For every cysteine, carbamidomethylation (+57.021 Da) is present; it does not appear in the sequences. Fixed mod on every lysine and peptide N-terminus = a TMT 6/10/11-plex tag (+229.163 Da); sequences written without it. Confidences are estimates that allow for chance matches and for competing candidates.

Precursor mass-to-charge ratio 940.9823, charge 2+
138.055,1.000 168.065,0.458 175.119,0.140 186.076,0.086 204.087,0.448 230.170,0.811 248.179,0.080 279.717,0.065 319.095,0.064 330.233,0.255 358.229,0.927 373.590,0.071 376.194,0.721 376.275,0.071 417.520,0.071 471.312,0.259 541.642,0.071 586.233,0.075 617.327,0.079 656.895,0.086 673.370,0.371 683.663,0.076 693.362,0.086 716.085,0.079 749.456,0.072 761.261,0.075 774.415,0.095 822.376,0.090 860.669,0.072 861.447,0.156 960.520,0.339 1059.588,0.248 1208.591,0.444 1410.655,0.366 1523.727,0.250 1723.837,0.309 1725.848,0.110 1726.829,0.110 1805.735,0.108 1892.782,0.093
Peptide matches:
1. QISDTSVVLSMDNSR: almost certain, 99%
PTMs: only the fixed ones | Chemical formula: C74[13C]4H134N21[15N]O29S | Calculated monoisotopic mass: 1879.9512 Da | Specificity: one end was not made by the enzyme
Ion assignments: 175.119 -> y1 | 376.194 -> y3 | 822.376 -> y7 | 1208.591 -> y11 | 1410.655 -> y13 | 1523.727 -> y14 | 358.229 -> b1 | 471.312 -> b2 | 673.370 -> b4 | 774.415 -> b5 | 861.447 -> b6 | 960.520 -> b7 | 1059.588 -> b8 | 330.233 -> a1 | 230.170 -> tag ion

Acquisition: The origin of the sample is Homo sapiens. Experimental condition: material: lung tissue; clinical group: never-smoker lung adenocarcinoma without EGFR or ALK alteration; extract: tryptic peptides, high-pH reversed-phase fraction, global proteome; fraction: 11. The digesting enzyme was trypsin. Fragmentation: HCD; instrument: Q Exactive.